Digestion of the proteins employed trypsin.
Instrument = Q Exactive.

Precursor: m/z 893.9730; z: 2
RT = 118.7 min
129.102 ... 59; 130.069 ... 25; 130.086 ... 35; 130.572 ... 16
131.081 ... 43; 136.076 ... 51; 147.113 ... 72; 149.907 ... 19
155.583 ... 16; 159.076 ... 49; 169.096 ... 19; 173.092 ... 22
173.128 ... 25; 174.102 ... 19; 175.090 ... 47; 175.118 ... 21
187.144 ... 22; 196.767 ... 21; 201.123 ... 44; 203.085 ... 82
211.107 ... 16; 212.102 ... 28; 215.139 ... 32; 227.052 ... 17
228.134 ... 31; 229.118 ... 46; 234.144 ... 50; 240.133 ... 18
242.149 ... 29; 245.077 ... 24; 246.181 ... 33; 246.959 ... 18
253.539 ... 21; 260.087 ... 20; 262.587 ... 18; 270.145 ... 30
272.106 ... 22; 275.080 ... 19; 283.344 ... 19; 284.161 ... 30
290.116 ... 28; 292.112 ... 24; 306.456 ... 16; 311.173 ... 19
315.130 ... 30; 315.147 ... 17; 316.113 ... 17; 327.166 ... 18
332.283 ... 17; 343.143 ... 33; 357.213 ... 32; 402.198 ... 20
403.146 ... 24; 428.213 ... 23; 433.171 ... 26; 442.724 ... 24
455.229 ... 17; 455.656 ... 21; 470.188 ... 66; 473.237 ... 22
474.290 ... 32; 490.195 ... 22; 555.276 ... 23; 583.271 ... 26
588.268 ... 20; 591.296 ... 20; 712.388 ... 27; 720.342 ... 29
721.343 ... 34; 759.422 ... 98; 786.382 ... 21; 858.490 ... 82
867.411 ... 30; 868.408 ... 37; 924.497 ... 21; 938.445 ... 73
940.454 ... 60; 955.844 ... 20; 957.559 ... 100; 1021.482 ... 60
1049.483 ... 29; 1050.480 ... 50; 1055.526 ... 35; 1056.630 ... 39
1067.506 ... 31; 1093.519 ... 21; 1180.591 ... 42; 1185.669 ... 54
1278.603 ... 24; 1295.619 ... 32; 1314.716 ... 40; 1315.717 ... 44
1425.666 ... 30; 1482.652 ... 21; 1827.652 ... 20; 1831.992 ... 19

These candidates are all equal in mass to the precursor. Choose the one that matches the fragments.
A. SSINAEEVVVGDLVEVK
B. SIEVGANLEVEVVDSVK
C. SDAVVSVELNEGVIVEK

Candidate A: SSINAEEVVVGDLVEVK. How many b and y ions match? 11 for A, 3 for B and 2 for C.

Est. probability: 0.99
Annotation:
y1+	147.113
y2+	246.181
y4+	474.290
y7+	759.422
y8+	858.490
y9+	957.559
y10+	1056.630
y11+	1185.669
y12+	1314.716
b4+	402.198
b5+	473.237
y1-H2O+	129.102
y1-NH3+	130.086
y3-H2O+	357.213
b3-H2O+	270.145
b5-H2O+	455.229
internal-NAE	315.130
internal-INAE	428.213
y12+ isotope	1315.717